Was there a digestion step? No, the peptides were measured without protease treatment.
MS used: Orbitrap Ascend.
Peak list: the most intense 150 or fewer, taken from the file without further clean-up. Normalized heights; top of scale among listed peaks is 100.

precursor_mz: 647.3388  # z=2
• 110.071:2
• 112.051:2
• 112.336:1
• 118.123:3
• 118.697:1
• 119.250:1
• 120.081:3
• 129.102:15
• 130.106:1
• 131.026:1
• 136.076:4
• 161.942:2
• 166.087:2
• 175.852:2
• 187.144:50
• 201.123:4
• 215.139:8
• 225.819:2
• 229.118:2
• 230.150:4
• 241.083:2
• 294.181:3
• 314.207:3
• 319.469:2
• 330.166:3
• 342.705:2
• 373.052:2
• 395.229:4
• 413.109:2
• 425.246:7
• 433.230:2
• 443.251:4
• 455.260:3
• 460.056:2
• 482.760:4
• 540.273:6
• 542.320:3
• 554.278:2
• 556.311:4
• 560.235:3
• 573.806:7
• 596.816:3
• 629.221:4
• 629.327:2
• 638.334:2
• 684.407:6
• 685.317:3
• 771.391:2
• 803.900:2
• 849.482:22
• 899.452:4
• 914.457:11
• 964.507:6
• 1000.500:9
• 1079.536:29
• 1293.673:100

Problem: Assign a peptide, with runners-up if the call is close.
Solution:
* TIDDPTKQTKF [0.99]

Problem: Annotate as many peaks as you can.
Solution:
ion	m/z
Imm-F	120.081
y1+	166.087
a2+	187.144
internal ID-CO	201.123
b2+	215.139
internal ID	229.118
internal TK	230.150
y2+	294.181
b3+	330.166
y3+	395.229
y7++	425.246
internal PTKQ	455.260
y8++	482.760
y9++	540.273
internal PTKQT	556.311
y10++	596.816
p-H2O++	638.334
internal PTKQTK	684.407
b7+	771.391
y7+	849.482
b8+	899.452
y8+	964.507
b9+	1000.500
y9+	1079.536
p+	1293.673